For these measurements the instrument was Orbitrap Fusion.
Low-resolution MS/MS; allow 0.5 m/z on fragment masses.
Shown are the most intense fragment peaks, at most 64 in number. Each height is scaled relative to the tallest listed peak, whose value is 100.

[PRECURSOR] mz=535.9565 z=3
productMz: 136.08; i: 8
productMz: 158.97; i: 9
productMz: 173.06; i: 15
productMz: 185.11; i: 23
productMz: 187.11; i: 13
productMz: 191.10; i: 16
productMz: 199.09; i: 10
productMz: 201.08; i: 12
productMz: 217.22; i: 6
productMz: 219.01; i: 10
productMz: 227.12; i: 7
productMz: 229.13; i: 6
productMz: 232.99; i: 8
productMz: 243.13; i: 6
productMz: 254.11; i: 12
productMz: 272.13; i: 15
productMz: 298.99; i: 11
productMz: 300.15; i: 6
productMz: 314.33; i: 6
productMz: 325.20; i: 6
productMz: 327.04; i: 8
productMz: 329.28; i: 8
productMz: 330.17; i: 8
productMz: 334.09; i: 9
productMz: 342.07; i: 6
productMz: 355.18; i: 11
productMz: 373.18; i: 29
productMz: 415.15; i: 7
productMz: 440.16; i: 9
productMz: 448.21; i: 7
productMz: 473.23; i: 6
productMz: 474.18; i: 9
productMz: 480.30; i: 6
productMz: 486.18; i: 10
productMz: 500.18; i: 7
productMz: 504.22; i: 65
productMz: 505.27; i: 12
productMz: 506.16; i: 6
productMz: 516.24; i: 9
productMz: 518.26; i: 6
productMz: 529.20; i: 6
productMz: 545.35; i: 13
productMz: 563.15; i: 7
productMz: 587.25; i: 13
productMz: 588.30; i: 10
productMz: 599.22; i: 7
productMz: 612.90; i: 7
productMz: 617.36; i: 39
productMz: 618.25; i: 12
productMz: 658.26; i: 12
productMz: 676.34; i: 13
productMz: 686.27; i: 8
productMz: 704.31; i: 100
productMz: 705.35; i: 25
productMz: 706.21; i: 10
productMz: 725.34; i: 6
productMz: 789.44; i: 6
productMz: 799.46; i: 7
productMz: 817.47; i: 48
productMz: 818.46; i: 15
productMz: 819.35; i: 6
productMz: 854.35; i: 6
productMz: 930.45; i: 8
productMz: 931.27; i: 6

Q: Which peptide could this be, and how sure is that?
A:
1) FADAASLLLSLMTSR(+10): firm, 99%

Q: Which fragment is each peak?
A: y_1 at 185.11; y_2 at 272.13; y_3 at 373.18; y_3^2 at 187.11; y_4 at 504.22; y_5 at 617.36; y_6 at 704.31; y_7 at 817.47; y_8 at 930.45; b_2 at 219.01; b_3 at 334.09; b_6 at 563.15; b_7 at 676.34; b_8 at 789.44; y_2-H2O at 254.11; y_3-H2O at 355.18; y_5-H2O at 599.22; y_7-H2O at 799.46; b_2-H2O at 201.08; b_7-H2O at 658.26; a_2 at 191.10; a_5 at 448.21; y_4-H2O or b_10-H2O^2 at 486.18; y_4 isotope at 505.27; y_5 isotope at 618.25; y_6 isotope at 705.35; y_7 isotope at 818.46; y_8 isotope at 931.27

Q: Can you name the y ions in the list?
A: y1, y2, y3, y4, y5, y6, y7 and y8.

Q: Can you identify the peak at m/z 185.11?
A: The ion at m/z 185.11 is y_1, corresponding to the last residue (R), charge 1+.